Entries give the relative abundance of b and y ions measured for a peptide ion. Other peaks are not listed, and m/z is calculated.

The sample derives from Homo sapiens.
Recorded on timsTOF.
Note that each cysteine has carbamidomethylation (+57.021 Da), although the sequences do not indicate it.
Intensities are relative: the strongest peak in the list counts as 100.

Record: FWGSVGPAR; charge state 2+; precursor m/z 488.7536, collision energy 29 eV
343.209	88	y3
400.230	74	y4
499.299	88	y5
586.331	27	y6
634.298	83	b6
643.352	100	y7

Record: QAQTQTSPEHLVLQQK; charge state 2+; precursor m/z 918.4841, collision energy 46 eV
328.162	23	b3
403.230	54	y3
516.314	67	y4
557.268	31	b5
728.466	45	y6
745.348	100	b7
865.525	87	y7
1091.621	10	y9
1108.502	47	b10
1178.653	42	y10
1433.738	75	b13

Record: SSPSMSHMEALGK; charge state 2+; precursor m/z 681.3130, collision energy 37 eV
272.124	66	b3
517.298	78	y5
648.339	99	y6
785.397	30	y7
872.429	50	y8
1003.470	34	y9
1045.408	100	b10
1090.502	66	y10
1158.492	23	b11
1187.555	55	y11
1215.513	40	b12

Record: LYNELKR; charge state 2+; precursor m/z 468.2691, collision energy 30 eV
277.155	21	b2
303.214	9	y2
416.298	11	y3
520.240	10	b4
545.341	20	y4
659.383	100	y5
822.447	53	y6

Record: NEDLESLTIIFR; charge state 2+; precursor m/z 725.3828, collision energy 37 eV
322.187	58	y2
359.120	98	b3
435.271	88	y3
472.204	52	b4
548.355	50	y4
601.246	65	b5
649.403	80	y5
762.487	42	y6
801.362	49	b7
849.519	100	y7
978.562	8	y8
1091.646	23	y9
1206.673	26	y10

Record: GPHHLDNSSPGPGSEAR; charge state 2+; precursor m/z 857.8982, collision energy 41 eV
292.140	53	b3
375.199	18	y3
429.199	22	b4
542.283	20	b5
616.305	13	y6
657.310	29	b6
673.326	12	y7
770.379	27	y8
771.353	18	b7
857.411	25	y9
858.385	100	b8
944.443	14	y10
945.417	16	b9
1058.486	3	y11
1099.492	8	b11
1173.513	20	y12
1286.597	23	y13
1423.656	3	y14
1560.715	13	y15

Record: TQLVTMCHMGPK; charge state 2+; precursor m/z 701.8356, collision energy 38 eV
230.114	77	b2
343.198	100	b3
432.228	24	y4
442.266	65	b4
543.314	15	b5
569.286	51	y5
729.317	71	y6
834.385	38	b7
860.358	88	y7
961.405	50	y8
971.444	7	b8
1060.474	43	y9
1159.506	26	b10
1173.558	65	y10

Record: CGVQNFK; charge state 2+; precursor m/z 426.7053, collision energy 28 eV
294.181	26	y2
317.128	50	b3
408.224	61	y3
445.186	77	b4
536.283	62	y4
635.351	100	y5
692.373	53	y6

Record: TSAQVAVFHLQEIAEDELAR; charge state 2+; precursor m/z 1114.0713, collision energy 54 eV
487.251	46	b5
488.283	100	y4
558.288	64	b6
804.425	60	b8
916.473	23	y8
941.484	9	b9

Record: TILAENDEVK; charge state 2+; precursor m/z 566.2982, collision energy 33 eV
215.139	82	b2
375.224	42	y3
490.251	34	y4
604.294	100	y5
733.336	41	y6
804.373	72	y7
917.457	69	y8
1030.542	21	y9

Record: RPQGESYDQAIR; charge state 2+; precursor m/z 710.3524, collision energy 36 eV
439.241	100	b4
487.299	60	y4
602.326	47	y5
655.316	62	b6
933.406	94	b8
1061.465	29	b9
1263.596	33	y11

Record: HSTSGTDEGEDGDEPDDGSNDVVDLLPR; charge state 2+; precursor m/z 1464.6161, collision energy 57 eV
613.367	100	y5
712.435	80	y6
815.317	55	b8
926.531	39	y8
1116.408	10	b11
1640.776	80	y15